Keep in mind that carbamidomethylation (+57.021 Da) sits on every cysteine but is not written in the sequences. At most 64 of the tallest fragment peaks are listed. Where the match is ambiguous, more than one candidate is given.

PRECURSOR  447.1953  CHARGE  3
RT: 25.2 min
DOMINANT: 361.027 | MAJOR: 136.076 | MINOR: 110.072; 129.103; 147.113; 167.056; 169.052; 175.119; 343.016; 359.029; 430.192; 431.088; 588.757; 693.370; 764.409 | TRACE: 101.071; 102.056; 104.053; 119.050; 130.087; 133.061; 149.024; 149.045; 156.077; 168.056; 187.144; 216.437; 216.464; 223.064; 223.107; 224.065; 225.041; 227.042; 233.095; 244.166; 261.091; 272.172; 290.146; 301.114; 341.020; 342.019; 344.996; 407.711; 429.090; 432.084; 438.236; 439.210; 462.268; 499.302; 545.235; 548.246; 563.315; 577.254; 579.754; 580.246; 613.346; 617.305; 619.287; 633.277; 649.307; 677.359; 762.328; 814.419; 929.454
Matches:
1. YSCDHNTSLSR 99%
PTMs: only the fixed ones
Elemental formula: C53H82N18O21S
Calculated monoisotopic mass: 1338.5623 Da
Intensity explained: 20%
Bond coverage: 8 of 10
Taxon: Homo sapiens
Residues whose order the peaks leave open: S8-S10
Ion assignments:
mz,ion
110.07,immonium H
136.08,immonium Y
175.12,y1
223.11,a2
233.10,b2-H2O
407.71,y7++
462.27,y4
545.24,y9++
563.32,y5
579.75,y10-H2O++
580.25,y10-NH3++
588.76,y10++
677.36,y6
814.42,y7
929.45,y8

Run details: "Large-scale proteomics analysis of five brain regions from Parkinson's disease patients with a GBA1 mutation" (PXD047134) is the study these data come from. Species of origin: Homo sapiens. Recorded for this sample: material: brain tissue; clinical group: idiopathic Parkinson's disease. Digest: trypsin. MS/MS on Q Exactive HF, fragmentation by HCD.